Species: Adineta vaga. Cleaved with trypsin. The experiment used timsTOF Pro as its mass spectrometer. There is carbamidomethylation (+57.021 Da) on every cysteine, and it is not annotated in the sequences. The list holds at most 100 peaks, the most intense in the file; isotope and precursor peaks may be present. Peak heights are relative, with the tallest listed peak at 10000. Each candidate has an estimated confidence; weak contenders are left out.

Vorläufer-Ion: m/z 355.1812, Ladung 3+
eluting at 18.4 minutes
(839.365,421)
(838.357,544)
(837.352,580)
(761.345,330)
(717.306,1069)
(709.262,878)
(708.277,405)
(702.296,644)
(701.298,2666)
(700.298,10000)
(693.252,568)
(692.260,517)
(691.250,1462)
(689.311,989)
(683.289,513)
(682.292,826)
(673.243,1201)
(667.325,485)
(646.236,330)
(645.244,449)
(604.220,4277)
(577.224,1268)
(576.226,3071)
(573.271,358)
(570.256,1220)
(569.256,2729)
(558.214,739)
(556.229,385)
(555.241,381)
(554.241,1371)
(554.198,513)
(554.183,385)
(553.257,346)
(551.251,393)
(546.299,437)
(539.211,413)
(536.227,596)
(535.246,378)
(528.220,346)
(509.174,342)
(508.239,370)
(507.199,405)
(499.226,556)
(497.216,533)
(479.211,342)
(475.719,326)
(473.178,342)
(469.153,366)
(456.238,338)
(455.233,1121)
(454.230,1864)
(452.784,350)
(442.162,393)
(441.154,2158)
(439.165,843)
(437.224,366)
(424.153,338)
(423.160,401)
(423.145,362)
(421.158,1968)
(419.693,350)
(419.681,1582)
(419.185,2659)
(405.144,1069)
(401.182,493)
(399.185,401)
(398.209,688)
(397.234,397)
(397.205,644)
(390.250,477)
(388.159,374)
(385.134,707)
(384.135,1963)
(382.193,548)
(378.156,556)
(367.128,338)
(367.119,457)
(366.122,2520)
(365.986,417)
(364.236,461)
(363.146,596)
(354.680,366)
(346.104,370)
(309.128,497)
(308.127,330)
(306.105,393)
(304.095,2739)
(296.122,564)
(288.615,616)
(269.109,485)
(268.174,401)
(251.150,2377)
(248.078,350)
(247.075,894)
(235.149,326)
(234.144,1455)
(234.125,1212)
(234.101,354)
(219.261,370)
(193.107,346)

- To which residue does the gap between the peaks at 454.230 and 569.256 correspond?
  With a residue mass of 115.027, aspartate (D) matches the gap of 115.026.

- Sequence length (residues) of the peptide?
  Peptide length = 9 residues.

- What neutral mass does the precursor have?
  Result 1062.522 Da; calc: (m/z − 1.00728) × 3.

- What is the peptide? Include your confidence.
  IIHMDGYSK
Estimated probability: 99%

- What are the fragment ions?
  y2 (234.144) | y2+i (235.149) | MDG internal (304.095) | GYS internal (308.127) | b3 (364.236) | IHM internal (382.193) | HMD internal (384.135) | HMD internal+i (385.134) | y3 (397.205) | y7(2+) (419.185) | HMDG internal (441.154) | y4 (454.230) | y4+i (455.233) | y4+2i (456.238) | y8(2+) (475.719) | IHMD internal (497.216) | y5-H2O (551.251) | y5 (569.256) | y5+i (570.256) | b6 (667.325) | y6-H2O (682.292) | y6-H2O+i (683.289) | y6 (700.298) | y6+i (701.298) | y6+2i (702.296) | y7 (837.352) | y7+i (838.357) | y7+2i (839.365)

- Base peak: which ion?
  The peak at m/z 700.298 is y6: the last 6 residues (MDGYSK), charge 1+.

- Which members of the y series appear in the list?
  y2, y3, y4, y5, y6, y7 and y8.

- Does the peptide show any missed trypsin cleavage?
  Zero missed sites.